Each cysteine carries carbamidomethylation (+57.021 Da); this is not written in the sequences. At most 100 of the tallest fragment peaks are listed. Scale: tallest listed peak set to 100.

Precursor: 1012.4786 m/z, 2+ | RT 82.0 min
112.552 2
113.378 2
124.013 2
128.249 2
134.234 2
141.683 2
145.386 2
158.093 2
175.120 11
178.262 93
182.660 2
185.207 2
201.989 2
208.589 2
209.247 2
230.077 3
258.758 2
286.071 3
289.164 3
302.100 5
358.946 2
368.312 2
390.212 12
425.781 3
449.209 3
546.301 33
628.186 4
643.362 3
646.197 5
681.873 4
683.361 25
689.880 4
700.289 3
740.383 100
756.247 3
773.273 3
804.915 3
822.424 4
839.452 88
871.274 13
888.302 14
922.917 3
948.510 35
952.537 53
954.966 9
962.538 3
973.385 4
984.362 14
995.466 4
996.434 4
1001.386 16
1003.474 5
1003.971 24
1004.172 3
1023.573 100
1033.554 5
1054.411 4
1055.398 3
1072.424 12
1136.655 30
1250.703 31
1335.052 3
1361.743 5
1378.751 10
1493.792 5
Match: DGENDDQNIAIVGHGVTNR
Estimated confidence: very strong, 99%
Modifications: none
Formula: C81H130N28O33
Bond coverage: 16 of 18
From protein: Phosphoglycerate mutase protein (RHE_CH02353, Q2K7Q3)
Protein positions: 160-178
Observed mass: 2022.943 Da
Fragment matches: 158.093 is y1-NH3; 175.120 is y1; 230.077 is int. ND; 289.164 is y2; 302.100 is b3; 390.212 is y3; 546.301 is y5; 628.186 is b6-H2O; 646.197 is b6; 683.361 is y6; 689.880 is y13²⁺; 740.383 is y7; 756.247 is b7-H2O; 804.915 is y15²⁺; 822.424 is y8-NH3; 839.452 is y8; 871.274 is b8-NH3; 888.302 is b8; 952.537 is y9; 954.966 is y18²⁺; 973.385 is a9; 984.362 is b9-NH3; 1001.386 is b9; 1003.474 is precursor-H2O²⁺; 1003.971 is precursor-NH3²⁺; 1023.573 is y10; 1054.411 is b10-H2O; 1055.398 is b10-NH3; 1072.424 is b10; 1136.655 is y11; 1250.703 is y12; 1361.743 is y13-NH3; 1378.751 is y13; 1493.792 is y14

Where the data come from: The biological material was derived from Rhizobium etli CFN 42. Sample conditions: strain: CFN42; material: bacteroids from root nodules; setting: symbiosis with Phaseolus vulgaris; time: 18 days post-inoculation. The peptides result from digestion with trypsin. Tandem mass spectra were obtained on LTQ by means of HCD fragmentation.